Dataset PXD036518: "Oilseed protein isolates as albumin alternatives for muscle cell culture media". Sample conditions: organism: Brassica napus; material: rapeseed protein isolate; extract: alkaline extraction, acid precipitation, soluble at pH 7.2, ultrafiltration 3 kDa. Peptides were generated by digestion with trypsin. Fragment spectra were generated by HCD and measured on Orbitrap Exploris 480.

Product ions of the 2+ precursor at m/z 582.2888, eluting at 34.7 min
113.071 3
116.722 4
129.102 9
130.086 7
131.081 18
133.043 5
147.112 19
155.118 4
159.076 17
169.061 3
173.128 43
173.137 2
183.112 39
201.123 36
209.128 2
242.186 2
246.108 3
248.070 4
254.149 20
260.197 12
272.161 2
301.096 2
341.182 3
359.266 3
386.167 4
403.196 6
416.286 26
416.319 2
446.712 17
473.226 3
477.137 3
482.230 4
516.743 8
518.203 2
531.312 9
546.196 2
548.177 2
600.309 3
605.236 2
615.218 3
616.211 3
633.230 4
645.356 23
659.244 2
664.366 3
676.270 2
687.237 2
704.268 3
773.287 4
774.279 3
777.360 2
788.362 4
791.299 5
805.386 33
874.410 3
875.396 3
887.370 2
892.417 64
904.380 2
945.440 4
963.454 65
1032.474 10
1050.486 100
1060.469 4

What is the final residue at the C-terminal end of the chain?
K = lysine.

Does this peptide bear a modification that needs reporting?
Yes, modified as follows: carbamidomethylation on C5.

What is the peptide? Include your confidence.
ISASC(+57.02)NDGVLK
Estimated probability: 99%
Alternative assignments: none found

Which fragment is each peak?
147.112 [y1], 260.197 [y2], 359.266 [y3], 416.286 [y4], 531.312 [y5], 645.356 [y6], 805.386 [y7], 403.196 [y7²⁺], 892.417 [y8], 446.712 [y8²⁺], 963.454 [y9], 482.230 [y9²⁺], 1050.486 [y10], 201.123 [b2], 272.161 [b3], 904.380 [b9], 129.102 [y1-H2O], 130.086 [y1-NH3], 242.186 [y2-H2O], 788.362 [y7-NH3], 874.410 [y8-H2O], 875.396 [y8-NH3], 945.440 [y9-H2O], 473.226 [y9-H2O²⁺], 1032.474 [y10-H2O], 516.743 [y10-H2O²⁺], 183.112 [b2-H2O], 254.149 [b3-H2O], 341.182 [b4-H2O], 173.128 [a2], 131.081 [int SA-CO], 159.076 [int SA], 246.108 [int SAS], 248.070 [int SC(+57.02)], 386.167 [int NDGV], 477.137 [int SC(+57.02)ND], 133.043 [immonium C(cam)]

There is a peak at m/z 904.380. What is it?
m/z 904.380 corresponds to b9, i.e. the first 9 residues (ISASCNDGV), charge 1+.